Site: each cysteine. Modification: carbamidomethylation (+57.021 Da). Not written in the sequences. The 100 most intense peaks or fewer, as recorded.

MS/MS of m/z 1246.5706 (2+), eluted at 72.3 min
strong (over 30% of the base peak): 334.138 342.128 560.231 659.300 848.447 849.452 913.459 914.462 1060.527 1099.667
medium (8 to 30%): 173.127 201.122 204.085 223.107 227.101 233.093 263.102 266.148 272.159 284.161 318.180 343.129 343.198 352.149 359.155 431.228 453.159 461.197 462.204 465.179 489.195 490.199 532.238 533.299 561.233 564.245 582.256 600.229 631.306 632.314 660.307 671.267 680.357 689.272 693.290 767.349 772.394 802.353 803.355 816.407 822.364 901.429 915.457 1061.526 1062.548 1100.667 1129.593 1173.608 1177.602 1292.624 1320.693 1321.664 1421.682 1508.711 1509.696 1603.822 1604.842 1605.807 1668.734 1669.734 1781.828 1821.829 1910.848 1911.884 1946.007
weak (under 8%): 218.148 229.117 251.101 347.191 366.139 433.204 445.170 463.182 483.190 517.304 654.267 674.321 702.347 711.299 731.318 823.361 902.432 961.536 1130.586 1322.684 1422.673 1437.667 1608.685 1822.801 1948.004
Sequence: SYTMVELCSEDDTLPAFSVEAK
Certainty: almost certain
Next best: none close
Modified residues: only the fixed ones; Chemical formula: C107H166N24O40S2; Calculated mass: 2491.1135 Da; Error: +5.3 ppm; Share of listed intensity explained: 29%; Backbone bonds with an ion: 15 of 21; Protein: IgGFc-binding protein (FCGBP, Q9Y6R7); Position in protein: 495-516; Organism: Homo sapiens; Neutral mass: 2491.127 Da; Stretches of unproven order: S1-Y2, D12-T13, P15-A16, F17-V19, A21-K22
Fragment annotation:
848.447: y8
334.138: b3-H2O
849.452: y8 isotope
631.306: internal PAFSVE
1668.734: y15
352.149: b3
1508.711: y14
201.122: y2-NH3
680.357: y6
1910.848: y17
465.179: b4-H2O
1177.602: y11
1669.734: y15 isotope
1292.624: y12
693.290: b6-H2O
564.245: b5-H2O
233.093: b2-H2O
1421.682: y13
632.314: internal PAFSVE isotope
1781.828: y16
223.107: a2
582.256: b5
483.190: b4
251.101: b2
1422.673: y13 isotope
961.536: y9
347.191: y3
218.148: y2
711.299: b6

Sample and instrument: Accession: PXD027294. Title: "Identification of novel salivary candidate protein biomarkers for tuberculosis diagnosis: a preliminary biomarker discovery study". The analysed material came from Homo sapiens. Conditions of this sample: material: saliva. Digestion protease: trypsin. Spectra were acquired by HCD fragmentation; the instrument was Q Exactive.